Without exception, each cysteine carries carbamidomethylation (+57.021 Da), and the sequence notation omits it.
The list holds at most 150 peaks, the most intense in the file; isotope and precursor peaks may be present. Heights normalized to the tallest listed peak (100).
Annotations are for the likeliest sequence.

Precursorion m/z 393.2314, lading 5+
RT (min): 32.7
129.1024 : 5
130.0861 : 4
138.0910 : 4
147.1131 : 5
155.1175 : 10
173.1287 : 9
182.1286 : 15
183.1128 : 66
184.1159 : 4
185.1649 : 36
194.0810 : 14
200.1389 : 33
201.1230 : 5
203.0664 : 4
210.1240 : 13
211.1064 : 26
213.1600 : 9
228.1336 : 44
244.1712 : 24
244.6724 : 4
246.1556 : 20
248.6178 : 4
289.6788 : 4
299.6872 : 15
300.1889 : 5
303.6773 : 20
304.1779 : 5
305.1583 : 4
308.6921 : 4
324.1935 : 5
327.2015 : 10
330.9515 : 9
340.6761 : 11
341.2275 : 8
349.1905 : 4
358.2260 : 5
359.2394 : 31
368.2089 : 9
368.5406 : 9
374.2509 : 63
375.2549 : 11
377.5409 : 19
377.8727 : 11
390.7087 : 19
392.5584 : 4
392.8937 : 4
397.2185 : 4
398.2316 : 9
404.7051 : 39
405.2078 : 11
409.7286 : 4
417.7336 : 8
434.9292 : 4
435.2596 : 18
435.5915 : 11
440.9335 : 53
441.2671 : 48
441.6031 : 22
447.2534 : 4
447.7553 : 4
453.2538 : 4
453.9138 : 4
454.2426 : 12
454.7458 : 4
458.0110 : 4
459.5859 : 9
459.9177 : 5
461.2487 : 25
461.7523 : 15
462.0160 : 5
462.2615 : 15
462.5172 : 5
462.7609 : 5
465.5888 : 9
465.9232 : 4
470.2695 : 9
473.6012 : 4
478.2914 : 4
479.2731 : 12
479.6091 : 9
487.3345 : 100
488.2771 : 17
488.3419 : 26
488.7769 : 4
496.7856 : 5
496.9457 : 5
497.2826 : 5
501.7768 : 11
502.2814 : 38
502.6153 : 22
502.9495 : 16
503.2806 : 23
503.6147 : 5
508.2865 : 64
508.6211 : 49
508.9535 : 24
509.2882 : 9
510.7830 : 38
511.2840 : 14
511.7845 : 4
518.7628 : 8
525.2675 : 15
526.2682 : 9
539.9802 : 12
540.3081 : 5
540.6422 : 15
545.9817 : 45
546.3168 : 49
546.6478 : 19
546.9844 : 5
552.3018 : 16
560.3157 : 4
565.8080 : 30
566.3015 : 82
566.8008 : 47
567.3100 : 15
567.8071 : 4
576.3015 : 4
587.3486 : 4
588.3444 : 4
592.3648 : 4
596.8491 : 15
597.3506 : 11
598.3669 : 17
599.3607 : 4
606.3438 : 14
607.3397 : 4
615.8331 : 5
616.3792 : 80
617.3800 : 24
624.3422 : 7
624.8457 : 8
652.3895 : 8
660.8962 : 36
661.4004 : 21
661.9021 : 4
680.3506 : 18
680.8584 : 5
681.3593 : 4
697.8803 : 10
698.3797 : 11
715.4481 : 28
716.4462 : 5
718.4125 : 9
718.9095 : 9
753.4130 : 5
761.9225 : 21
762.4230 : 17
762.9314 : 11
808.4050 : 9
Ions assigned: 129.1024 y1-H2O, 130.0861 y1-NH3, 147.1131 y1, 173.1287 int LS-CO, 183.1128 int LS-H2O, 184.1159 int LS-H2O isotope, 185.1649 int VL-CO, 200.1389 a2, 201.1230 int LS, 203.0664 int SD, 210.1240 b2-H2O, 211.1064 b2-NH3, 213.1600 int VL, 228.1336 b2, 244.1712 y4++, 244.6724 y4++ isotope, 299.6872 y5-H2O++, 300.1889 int VLS, 308.6921 y5++, 327.2015 b3, 341.2275 int RLA, 358.2260 y6++, 374.2509 y3, 375.2549 y3 isotope, 440.9335 y11+++, 441.2671 y11+++ isotope, 441.6031 y11+++ 2nd isotope, 470.2695 int ELAR, 478.2914 int HRLA, 479.2731 y12+++, 479.6091 y12+++ isotope, 487.3345 y4, 488.3419 y4 isotope, 508.2865 y13+++, 508.6211 y13+++ isotope, 508.9535 y13+++ 2nd isotope, 509.2882 y13+++ 3rd isotope, 545.9817 y14+++, 546.3168 y14+++ isotope, 546.6478 y14+++ 2nd isotope, 546.9844 y14+++ 3rd isotope, 560.3157 b10++, 592.3648 y10++, 598.3669 y5-H2O, 615.8331 b11-NH3++, 616.3792 y5, 617.3800 y5 isotope, 624.3422 b11++, 624.8457 b11++ isotope, 652.3895 y11-NH3++, 660.8962 y11++, 661.4004 y11++ isotope, 661.9021 y11++ 2nd isotope, 715.4481 y6, 716.4462 y6 isotope, 718.4125 y12++, 718.9095 y12++ isotope, 753.4130 y13-NH3++, 761.9225 y13++, 762.4230 y13++ isotope, 762.9314 y13++ 2nd isotope
Rank 1: VQVLSDHRLAQVELARK (near certain, 99%)
Modified residues: none
Intensity explained: 55%
Bonds covered: 12 of 16
Source protein: Galectin (GRIFIN, E1BEM8)
Protein positions: 119-135
Organism: Bos taurus
Precursor neutral mass: 1961.121 Da
Residues the ladder does not order: V1-Q2, R8-A10, A15-R16

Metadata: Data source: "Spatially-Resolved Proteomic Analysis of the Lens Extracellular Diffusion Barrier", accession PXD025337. Sample origin: Bos taurus. Cleaved with trypsin. Spectra were recorded on Q Exactive Plus using HCD fragmentation.